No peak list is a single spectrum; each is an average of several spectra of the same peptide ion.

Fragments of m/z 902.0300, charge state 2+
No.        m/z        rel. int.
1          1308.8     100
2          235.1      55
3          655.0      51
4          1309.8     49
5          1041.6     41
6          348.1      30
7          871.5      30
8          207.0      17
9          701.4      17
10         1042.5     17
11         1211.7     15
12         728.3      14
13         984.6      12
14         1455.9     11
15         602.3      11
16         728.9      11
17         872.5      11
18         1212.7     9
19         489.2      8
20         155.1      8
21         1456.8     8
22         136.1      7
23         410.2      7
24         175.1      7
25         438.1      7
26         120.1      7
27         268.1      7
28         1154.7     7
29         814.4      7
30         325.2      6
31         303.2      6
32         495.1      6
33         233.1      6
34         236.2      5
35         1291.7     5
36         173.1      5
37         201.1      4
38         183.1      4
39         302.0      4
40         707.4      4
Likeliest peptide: AYIFPGLGLGLVISGAVR
How sure: high
Modified residues: none | Share of listed intensity explained: 87% | Bonds covered: 13 of 17 | Protein match: NADP-dependent malic enzyme, chloroplastic (MOD1, P16243) | Taxon: Zea mays | Order taken from the database: A1-Y2, S14-V17
Fragment matches: 120.1 is immonium F, 136.1 is immonium Y, 175.1 is y1, 207.0 is a2, 235.1 is b2, 348.1 is b3, 489.2 is y5, 495.1 is b4, 602.3 is y6, 655.0 is y14(2+), 701.4 is y7, 728.3 is y15(2+), 814.4 is y8, 871.5 is y9, 872.5 is y9 iso1, 984.6 is y10, 1041.6 is y11, 1042.5 is y11 iso1, 1154.7 is y12, 1211.7 is y13, 1212.7 is y13 iso1, 1291.7 is y14-NH3, 1308.8 is y14, 1309.8 is y14 iso1, 1455.9 is y15, 1456.8 is y15 iso1

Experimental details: Sample: Zea mays. MS2 fragmentation method: HCD. Fragment masses are of low resolution, good to about 0.5 m/z.